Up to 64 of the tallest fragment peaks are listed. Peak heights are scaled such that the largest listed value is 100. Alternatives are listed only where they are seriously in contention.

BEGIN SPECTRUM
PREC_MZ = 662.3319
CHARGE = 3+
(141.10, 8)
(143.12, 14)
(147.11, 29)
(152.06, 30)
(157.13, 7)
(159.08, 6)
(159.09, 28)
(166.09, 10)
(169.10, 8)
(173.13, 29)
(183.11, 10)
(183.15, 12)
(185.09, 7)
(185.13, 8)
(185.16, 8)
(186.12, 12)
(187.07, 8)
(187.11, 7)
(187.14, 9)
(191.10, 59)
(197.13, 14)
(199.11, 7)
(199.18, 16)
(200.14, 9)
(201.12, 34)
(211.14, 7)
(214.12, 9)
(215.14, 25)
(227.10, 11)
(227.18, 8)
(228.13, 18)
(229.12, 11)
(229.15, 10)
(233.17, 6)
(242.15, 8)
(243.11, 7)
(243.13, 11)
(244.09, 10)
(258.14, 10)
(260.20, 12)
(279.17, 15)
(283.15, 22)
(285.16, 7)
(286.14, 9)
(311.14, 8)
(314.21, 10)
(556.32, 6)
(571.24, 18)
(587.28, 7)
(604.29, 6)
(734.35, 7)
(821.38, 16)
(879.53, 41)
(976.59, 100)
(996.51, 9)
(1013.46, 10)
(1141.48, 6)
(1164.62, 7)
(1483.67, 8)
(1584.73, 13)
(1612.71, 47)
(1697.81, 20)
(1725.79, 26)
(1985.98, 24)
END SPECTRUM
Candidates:
  DRDVTFSPATIEEELIK with a sodium ion in place of a proton (+21.982 Da); the site is not settled (very likely, 90%)
Protein's organism: Mus musculus
Labelled peaks: 1612.71 (b14); 147.11 (y1); 1725.79 (b15); 1697.81 (a15); 821.38 (b7); 260.20 (y2); 187.14 (y3 2+); 996.51 (y8); 1483.67 (b13); 734.35 (b6); 1164.62 (y10); 587.28 (b5)

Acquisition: Sample species: Mus musculus. Islets (~100 per mouse) lysed in RIPA, ethanol-precipitated, reduced/alkylated (TCEP/CAA), trypsin digested; nanoLC on 50 cm C18 column, 180 min gradient, Q Exactive Plus, top-10 data-dependent HCD, triplicate injections. Recorded for this sample: strain: NOD; material: pancreatic islets. Digestion enzyme: trypsin. These are deconvoluted peaks, so an ion of higher charge, the precursor included, can appear at its 1+ m/z.